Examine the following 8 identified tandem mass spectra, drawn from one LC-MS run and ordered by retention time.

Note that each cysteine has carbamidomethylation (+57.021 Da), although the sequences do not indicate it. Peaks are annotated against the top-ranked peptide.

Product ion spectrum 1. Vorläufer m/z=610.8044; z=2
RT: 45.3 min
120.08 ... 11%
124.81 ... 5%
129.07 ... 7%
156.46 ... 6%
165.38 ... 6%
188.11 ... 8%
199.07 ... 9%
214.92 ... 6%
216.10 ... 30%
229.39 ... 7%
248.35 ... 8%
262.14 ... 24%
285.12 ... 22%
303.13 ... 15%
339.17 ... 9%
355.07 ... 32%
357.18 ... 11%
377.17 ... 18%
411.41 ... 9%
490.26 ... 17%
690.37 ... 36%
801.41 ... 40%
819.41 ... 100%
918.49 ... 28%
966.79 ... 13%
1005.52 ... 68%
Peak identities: 819.41 is y7, 1005.52 is y9, 690.37 is y6, 216.10 is b2, 918.49 is y8, 262.14 is y2, 285.12 is b3-H2O, 377.17 is y3, 490.26 is y4, 303.13 is b3, 199.07 is b2-NH3, 188.11 is a2
Top candidate: TNSVESLLDDK (very strong, 99%)
Molecular formula: C50H85N13O22
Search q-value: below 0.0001
Order not shown by the fragments: T1-N2, S6-L7, D10-K11

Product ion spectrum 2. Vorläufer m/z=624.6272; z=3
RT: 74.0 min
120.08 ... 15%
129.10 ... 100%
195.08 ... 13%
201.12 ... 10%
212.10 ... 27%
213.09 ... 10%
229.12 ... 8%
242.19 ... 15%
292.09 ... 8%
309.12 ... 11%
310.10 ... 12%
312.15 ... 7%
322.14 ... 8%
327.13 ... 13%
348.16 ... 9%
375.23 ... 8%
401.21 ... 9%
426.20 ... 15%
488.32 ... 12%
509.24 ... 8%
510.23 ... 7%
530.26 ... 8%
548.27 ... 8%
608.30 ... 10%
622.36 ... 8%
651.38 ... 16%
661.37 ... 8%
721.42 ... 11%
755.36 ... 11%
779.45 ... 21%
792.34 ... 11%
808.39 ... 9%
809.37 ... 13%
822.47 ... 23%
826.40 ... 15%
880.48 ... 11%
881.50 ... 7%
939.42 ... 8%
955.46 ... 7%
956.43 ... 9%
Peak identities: 779.45 is y7, 651.38 is y5, 120.08 is imm(F), 488.32 is y4, 880.48 is y8, 201.12 is a2, 375.23 is y3, 229.12 is b2
Top candidate: VEFDEENETGAYILSR (strong, 90%)
Molecular formula: C81H122N20O31
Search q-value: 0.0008
Order not shown by the fragments: V1-E2, F3-E8, G10-A11, L14-R16

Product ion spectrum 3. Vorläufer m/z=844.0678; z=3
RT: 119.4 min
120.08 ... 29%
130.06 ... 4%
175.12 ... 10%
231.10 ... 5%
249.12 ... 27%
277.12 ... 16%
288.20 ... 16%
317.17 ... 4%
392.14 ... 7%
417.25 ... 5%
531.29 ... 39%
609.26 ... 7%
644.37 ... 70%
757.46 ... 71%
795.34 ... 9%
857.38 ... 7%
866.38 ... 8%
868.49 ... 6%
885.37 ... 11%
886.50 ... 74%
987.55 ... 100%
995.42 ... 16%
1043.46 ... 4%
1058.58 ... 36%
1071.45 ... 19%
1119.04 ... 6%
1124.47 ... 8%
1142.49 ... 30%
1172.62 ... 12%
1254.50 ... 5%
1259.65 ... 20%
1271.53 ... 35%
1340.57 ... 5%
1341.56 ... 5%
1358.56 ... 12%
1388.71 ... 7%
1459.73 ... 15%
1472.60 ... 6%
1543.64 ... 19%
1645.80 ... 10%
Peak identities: 987.55 is y8, 886.50 is y7, 757.46 is y6, 644.37 is y5, 531.29 is y4, 1058.58 is y9, 1271.53 is b10, 1142.49 is b9, 120.08 is imm(F), 249.12 is a2, 1259.65 is y11, 1543.64 is b13, 1071.45 is b8, 288.20 is y2, 277.12 is b2, 1459.73 is y13, 1358.56 is b11, 1172.62 is y10, 885.37 is b7, 1645.80 is y14, 175.12 is y1, 1124.47 is b9-H2O, 392.14 is b3, 1388.71 is y12, 857.38 is a7, 1472.60 is b12, 868.49 is y7-H2O, 1254.50 is b10-NH3, 231.10 is int. TE, 417.25 is y3, 1043.46 is a8
Top candidate: FEDELNHWAESNATELLNEIR (very strong, 99%)
Molecular formula: C110H164N30O39
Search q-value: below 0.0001
Order not shown by the fragments: F1-E2, E4-H7

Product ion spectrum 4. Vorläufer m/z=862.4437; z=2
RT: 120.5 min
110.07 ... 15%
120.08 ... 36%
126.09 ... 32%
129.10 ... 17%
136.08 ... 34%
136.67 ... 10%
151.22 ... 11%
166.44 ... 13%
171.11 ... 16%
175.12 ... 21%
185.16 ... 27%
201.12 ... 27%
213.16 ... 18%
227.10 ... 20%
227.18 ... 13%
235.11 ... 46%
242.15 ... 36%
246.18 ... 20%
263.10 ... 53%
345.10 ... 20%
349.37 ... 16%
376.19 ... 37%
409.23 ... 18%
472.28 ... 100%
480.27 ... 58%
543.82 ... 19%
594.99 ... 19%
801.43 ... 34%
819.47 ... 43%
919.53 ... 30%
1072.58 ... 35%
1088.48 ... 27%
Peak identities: 472.28 is y4, 263.10 is b2, 235.11 is a2, 376.19 is b3, 120.08 is imm(F), 1072.58 is y10, 801.43 is y7, 246.18 is y2, 129.10 is y1-H2O
Top candidate: DFIFEATVTVEPEVK (strong, 90%)
Molecular formula: C80H122N16O26
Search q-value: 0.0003
Order not shown by the fragments: D1-F2, F4-E5, A6-V8, T9-E11, P12-E13, V14-K15

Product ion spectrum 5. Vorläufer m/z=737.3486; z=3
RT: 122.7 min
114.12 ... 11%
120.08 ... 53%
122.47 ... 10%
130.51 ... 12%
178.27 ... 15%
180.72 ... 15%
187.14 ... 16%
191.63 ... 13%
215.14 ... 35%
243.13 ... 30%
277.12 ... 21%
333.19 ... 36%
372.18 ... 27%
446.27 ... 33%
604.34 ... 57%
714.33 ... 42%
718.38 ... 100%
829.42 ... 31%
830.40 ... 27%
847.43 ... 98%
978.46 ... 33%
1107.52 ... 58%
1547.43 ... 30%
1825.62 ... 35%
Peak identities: 718.38 is y7, 847.43 is y8, 1107.52 is y10, 604.34 is y6, 120.08 is imm(F), 714.33 is b6, 333.19 is y3, 215.14 is a2, 446.27 is y4, 978.46 is y9, 829.42 is y8-H2O, 243.13 is b2, 830.40 is y8-NH3, 372.18 is b3, 277.12 is int. FE
Top candidate: LEEINDIFEEMENGTITGR (very strong, 99%)
Molecular formula: C93H148N24O36S
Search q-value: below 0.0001
Order not shown by the fragments: L1-E2, I4-D6, I7-E9, G14-T15, T17-R19

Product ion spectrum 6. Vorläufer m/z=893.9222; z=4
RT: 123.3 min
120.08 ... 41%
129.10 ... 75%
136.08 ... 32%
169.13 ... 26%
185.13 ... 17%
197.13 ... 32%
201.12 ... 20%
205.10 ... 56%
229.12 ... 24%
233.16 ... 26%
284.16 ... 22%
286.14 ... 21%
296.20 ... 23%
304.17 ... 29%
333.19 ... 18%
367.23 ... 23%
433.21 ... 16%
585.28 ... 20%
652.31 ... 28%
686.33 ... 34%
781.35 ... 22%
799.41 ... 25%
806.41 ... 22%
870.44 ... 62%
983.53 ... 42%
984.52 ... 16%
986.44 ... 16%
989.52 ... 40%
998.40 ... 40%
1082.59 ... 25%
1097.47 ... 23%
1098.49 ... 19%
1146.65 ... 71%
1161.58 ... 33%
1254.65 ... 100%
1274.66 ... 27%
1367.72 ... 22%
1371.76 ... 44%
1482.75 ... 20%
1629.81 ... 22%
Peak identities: 1254.65 is y12, 870.44 is y8, 983.53 is y9, 120.08 is imm(F), 998.40 is b10, 686.33 is y6, 652.31 is b7, 1082.59 is y10, 799.41 is y7, 229.12 is int. VE, 1097.47 is b11, 1367.72 is y13, 781.35 is b8, 806.41 is y15-H2O^2, 1629.81 is y15, 286.14 is int. GVE, 1482.75 is y14, 201.12 is int. VE-CO, 585.28 is y5, 333.19 is y3, 185.13 is int. LA, 433.21 is int. FDIG
Top candidate: AHGETGVECGVEEDNVFIFDIGDVLALTHDSAR (strong, 90%)
Molecular formula: C153H234N42O55S
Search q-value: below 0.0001
Order not shown by the fragments: A1-V7, C9-G10, E12-I18, G22-D23, H29-D30, S31-R33

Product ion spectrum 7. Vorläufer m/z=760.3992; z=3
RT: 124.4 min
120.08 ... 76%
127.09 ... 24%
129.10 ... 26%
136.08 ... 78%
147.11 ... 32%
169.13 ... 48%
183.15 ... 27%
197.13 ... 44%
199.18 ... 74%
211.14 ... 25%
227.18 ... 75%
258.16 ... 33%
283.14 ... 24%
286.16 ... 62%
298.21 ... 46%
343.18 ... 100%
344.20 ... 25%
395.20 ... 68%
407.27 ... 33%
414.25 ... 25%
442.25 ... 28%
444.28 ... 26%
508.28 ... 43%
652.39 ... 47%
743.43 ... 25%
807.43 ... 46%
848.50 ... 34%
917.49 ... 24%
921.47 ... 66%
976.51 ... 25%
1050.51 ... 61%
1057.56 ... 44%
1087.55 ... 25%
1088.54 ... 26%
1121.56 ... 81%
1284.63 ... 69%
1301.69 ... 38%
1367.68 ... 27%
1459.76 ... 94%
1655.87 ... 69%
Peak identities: 343.18 is b3, 1121.56 is y10, 136.08 is imm(Y), 120.08 is imm(F), 227.18 is int. II, 199.18 is int. II-CO, 1284.63 is y11, 395.20 is y3, 921.47 is y8, 286.16 is b2, 1050.51 is y9, 169.13 is int. VP-CO, 652.39 is b6, 807.43 is y7, 1057.56 is y10-CH4SO, 197.13 is int. VP, 508.28 is y4, 848.50 is b8, 258.16 is a2, 407.27 is int. VPLP, 147.11 is y1, 442.25 is b4, 183.15 is int. PL-CO, 444.28 is y4-CH4SO, 129.10 is y1-H2O, 344.20 is int. PVF, 211.14 is int. PL, 414.25 is a4, 743.43 is y7-CH4SO
Top candidate: VWGVPLPVFYAENGEIIM[Oxidation]TK (very strong, 99%)
Molecular formula: C108H163N23O29S
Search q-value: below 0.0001
Order not shown by the fragments: V1-W2, P5-L6, P7-V8, G14-I16, M18-T19

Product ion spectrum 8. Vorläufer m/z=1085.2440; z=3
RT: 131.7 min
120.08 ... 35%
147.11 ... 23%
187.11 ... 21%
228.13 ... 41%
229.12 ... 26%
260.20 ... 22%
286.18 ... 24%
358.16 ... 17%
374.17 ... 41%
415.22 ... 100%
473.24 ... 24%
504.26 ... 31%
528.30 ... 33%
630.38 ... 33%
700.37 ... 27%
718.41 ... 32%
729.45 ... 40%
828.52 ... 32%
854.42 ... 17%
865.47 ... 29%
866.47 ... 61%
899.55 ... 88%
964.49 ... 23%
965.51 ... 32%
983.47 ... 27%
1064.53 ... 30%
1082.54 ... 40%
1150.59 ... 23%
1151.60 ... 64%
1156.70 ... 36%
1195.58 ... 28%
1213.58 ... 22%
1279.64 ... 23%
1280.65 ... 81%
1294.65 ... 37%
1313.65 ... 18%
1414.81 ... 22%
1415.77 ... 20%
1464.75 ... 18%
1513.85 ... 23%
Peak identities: 415.22 is b4, 899.55 is y9, 729.45 is y7, 1156.70 is y12, 528.30 is b5, 630.38 is y6, 828.52 is y8, 286.18 is b3, 147.11 is y1, 1513.85 is y15, 187.11 is b2, 358.16 is int. VEE
Top candidate: SVVEIPSPVSGTVEEVMVEEGTVAVVGDVIVK (strong, 90%)
Molecular formula: C143H241N33O50S
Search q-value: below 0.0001
Order not shown by the fragments: S1-V2, P6-M17, V18-E20, G21-V23, G27-V31
Likely interfering peptide: VQPEFVFNTTDESFESLEGEVFTIEDIK, 3+, precursor 1083.85. Ions: 228.13 is b2, 260.20 is y2, 504.26 is y4, 700.37 is b6, 865.47 is y7, 1150.59 is y10, 1279.64 is y11

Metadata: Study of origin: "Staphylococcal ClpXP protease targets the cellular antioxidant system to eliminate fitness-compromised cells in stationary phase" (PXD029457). Species sampled: Staphylococcus aureus. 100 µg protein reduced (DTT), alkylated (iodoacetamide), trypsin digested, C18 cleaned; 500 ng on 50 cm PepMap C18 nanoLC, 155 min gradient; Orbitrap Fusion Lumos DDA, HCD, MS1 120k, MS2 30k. Proteins were cut into peptides with trypsin. The instrument used was Orbitrap Fusion Lumos.